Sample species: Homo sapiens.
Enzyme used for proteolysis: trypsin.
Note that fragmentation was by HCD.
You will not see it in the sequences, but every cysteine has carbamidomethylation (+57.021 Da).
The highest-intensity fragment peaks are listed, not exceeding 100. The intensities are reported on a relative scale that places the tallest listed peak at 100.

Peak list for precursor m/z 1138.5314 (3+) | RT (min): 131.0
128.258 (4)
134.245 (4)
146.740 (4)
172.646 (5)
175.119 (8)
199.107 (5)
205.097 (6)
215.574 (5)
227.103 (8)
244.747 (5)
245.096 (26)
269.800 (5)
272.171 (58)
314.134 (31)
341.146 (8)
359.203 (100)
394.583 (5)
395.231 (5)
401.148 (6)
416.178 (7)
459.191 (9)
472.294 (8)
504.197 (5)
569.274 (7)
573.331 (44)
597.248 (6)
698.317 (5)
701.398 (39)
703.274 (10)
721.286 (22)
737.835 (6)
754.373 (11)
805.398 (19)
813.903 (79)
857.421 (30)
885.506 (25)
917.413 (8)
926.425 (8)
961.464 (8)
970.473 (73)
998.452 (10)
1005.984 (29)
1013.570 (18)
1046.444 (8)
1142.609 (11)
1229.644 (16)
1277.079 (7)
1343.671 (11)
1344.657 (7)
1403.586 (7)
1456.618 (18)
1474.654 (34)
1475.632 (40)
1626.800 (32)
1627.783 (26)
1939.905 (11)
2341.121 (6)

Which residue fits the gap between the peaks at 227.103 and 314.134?
The peaks are 87.031 apart, matching serine (S) with residue mass 87.032.

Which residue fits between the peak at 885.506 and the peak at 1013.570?
It works out to 128.064, which fits glutamine (Q) (residue mass 128.059).

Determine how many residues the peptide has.
It has 31 residues.

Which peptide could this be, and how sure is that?
- EPSYPM[+15.9949]PVQETQAPESPGENSEQALQTLSPR, 0.99

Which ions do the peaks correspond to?
175.12 = y1; 199.11 = a2; 227.10 = b2; 245.10 = int PM[+15.9949]; 272.17 = y2; 314.13 = b3; 359.20 = y3; 416.18 = int SEQA; 459.19 = b4-H2O; 472.29 = y4; 569.27 = int PM[+15.9949]PVQ; 573.33 = y5; 597.25 = int PESPGE; 698.32 = int PM[+15.9949]PVQE; 701.40 = y6; 703.27 = b6-H2O; 721.29 = b6; 805.40 = y15-NH3^2+; 813.90 = y15^2+; 857.42 = y16^2+; 885.51 = y8; 917.41 = b8; 961.46 = y18-H2O^2+; 970.47 = y18^2+; 1005.98 = y19^2+; 1013.57 = y9; 1142.61 = y10; 1229.64 = y11; 1343.67 = y12; 1456.62 = b13-H2O; 1474.65 = b13; 1626.80 = y15; 1939.91 = y18